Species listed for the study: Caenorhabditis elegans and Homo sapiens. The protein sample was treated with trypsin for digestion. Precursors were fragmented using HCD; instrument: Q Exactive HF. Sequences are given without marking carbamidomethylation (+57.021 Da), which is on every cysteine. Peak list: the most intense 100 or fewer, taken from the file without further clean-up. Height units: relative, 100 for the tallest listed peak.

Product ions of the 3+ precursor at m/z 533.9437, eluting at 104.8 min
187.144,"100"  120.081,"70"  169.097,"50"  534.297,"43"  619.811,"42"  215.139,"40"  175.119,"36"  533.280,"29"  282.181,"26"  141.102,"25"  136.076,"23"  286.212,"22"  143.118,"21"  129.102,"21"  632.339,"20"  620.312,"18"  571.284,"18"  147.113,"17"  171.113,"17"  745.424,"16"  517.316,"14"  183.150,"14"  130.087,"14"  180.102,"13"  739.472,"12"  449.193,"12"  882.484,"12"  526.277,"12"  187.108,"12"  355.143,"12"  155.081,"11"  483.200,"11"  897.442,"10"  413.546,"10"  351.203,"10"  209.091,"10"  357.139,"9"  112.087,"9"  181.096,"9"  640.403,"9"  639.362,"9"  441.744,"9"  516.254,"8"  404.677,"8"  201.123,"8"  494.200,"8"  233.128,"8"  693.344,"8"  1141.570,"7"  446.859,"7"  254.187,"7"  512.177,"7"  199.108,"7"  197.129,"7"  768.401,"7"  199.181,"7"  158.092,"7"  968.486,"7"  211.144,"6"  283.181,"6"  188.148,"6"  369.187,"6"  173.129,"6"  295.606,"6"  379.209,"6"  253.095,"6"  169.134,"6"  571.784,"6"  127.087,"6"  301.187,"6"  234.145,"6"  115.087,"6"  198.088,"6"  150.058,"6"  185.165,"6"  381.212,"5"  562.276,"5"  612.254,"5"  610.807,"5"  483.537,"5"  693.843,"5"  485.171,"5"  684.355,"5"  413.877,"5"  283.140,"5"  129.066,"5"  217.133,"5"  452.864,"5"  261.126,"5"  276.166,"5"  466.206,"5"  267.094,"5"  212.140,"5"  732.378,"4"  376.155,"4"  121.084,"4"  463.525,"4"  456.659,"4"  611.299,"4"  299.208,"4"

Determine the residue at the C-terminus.
Arginine [R].

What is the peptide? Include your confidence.
  TLFPGSDHIDQLTR (prob. 99%)

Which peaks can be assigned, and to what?
112.087 [imm R-NH3], 120.081 [imm F], 121.084 [imm F isotope], 158.092 [y1-NH3], 175.119 [y1], 187.144 [a2], 188.148 [a2 isotope], 197.129 [b2-H2O], 215.139 [b2], 276.166 [y2], 357.139 [int(PGSD)], 413.546 [y11+++], 413.877 [y11+++ isotope], 441.744 [y7++], 494.200 [int(PGSDH)], 517.316 [y4], 562.276 [y10-H2O++], 571.284 [y10++], 571.784 [y10++ isotope], 610.807 [y11-H2O++], 611.299 [y11-NH3++], 619.811 [y11++], 620.312 [y11++ isotope], 632.339 [y5], 693.344 [y12++], 693.843 [y12++ isotope], 745.424 [y6], 882.484 [y7], 968.486 [b9], 1141.570 [y10]